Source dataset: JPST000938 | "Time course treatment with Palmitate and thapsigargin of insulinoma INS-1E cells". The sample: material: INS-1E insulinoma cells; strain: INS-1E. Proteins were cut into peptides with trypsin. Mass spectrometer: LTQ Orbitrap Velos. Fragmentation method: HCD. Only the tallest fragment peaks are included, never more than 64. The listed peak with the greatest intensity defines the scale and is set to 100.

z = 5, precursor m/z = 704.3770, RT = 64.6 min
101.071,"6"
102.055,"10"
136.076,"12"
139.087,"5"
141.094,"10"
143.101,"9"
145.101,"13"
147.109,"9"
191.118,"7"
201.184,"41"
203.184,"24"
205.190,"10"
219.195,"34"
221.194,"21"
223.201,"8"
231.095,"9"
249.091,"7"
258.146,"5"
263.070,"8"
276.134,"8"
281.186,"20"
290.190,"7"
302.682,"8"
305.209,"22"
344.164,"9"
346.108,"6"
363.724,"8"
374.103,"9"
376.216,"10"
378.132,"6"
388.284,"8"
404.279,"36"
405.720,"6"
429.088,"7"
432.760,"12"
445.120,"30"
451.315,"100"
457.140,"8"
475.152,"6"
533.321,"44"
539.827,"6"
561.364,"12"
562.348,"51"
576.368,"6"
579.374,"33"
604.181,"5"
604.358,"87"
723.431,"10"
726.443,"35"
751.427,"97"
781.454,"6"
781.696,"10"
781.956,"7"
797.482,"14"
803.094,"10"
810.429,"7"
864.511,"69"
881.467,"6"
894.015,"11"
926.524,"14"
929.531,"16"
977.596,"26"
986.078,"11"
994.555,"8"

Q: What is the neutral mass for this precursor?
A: Subtract 1.00728 from the m/z and multiply the result by 5: 3516.849 Da.

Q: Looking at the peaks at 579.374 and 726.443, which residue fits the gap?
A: With a residue mass of 147.068, phenylalanine (F) matches the gap of 147.069.

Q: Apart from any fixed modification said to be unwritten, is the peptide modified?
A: Yes - an iTRAQ 8-plex tag on the N-terminus, oxidation on M8, an iTRAQ 8-plex tag on K10, oxidation on M15 and an iTRAQ 8-plex tag on K22.

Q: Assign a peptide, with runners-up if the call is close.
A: (itraq8)-VEAFLITM(ox)EK(itraq8)AIEDM(ox)TEEAFQK(itraq8)
ID confidence: near certain, 99%

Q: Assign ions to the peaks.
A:
Imm-Q: 101.071
Imm-E: 102.055
int(TE): 231.095
int(TM(ox)): 249.091
int(DM(ox)): 263.070
int(FQ): 276.134
y2^2: 290.190
whole tag: 305.209
y3^2: 363.724
int(TM(ox)E): 378.132
b1: 404.279
y1: 451.315
b2: 533.321
y2-18: 561.364
y2-17: 562.348
a3: 576.368
y2: 579.374
b3: 604.358
a4: 723.431
y3: 726.443
b4: 751.427
y4: 797.482
int(TM(ox)EK(itraq8)): 810.429
b5: 864.511
b10^2: 894.015
y5: 926.524
b11^2: 929.531
b6: 977.596
b12^2: 986.078

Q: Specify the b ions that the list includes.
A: b1, b2, b3, b4, b5, b6, b10, b11 and b12.

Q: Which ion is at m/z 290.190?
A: The ion y2^2 gives the peak at m/z 290.190; it corresponds to the last 2 residues (QK), charge 2+.